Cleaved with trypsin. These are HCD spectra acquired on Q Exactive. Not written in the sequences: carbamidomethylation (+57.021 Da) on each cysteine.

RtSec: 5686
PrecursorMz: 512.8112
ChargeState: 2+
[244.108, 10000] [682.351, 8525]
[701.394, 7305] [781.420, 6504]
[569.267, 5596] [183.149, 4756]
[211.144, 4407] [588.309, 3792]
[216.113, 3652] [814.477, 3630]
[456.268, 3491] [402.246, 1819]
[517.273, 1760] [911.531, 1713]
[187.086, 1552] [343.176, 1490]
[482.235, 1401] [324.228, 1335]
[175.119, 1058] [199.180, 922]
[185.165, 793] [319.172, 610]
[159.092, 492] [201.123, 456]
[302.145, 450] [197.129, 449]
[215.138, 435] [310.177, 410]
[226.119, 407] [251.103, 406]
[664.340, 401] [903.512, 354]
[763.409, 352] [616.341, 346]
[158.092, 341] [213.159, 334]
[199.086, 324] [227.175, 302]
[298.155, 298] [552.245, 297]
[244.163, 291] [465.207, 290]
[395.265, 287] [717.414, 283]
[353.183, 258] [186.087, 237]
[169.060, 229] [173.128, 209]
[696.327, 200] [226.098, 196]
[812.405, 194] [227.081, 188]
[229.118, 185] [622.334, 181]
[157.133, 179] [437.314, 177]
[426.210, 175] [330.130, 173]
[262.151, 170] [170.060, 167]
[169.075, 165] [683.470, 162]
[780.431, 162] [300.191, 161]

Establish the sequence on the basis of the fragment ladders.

Precursor record: m/z 512.8112 | charge 2+ | neutral mass 1023.608 Da.

y ions: C-terminus first, starting mass water plus a proton (19.018):
y1 175.119: +156.101 = R
y 402.246: +227.127 = a gap consistent with A + R, or L/I + N, or Q + V
y 517.273: +115.027 = D
y 588.309: +71.036 = A
y 701.394: +113.085 = L/I
y 814.477: +113.083 = L/I
y 911.531: +97.054 = P
From the last y ion to the intact peptide (MH+): 113.08 = L/I

b ladder, read from the N-terminal end, beginning with a proton (1.007):
b2 211.144: +210.137 = a gap consistent with L/I + P
b3 324.228: +113.084 = L/I
b4 437.314: +113.086 = L/I

From these steps alone: LPLLAD<gap 227.127>R. L = Leu or Ile.

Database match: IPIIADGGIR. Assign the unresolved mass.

- GGI: calculated 227.127, observed 227.127
Its calculated mass is 1023.608 Da, and the precursor gives 1023.608.

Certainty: 99%
Ion assignments: 701.394 -> y7; 183.149 -> a2; 211.144 -> b2; 588.309 -> y6; 814.477 -> y8; 456.268 -> y9^2; 402.246 -> y4; 517.273 -> y5; 911.531 -> y9; 324.228 -> b3; 175.119 -> y1; 199.180 -> II-CO internal; 158.092 -> y1-NH3; 227.175 -> II internal; 395.265 -> PIIA internal; 437.314 -> b4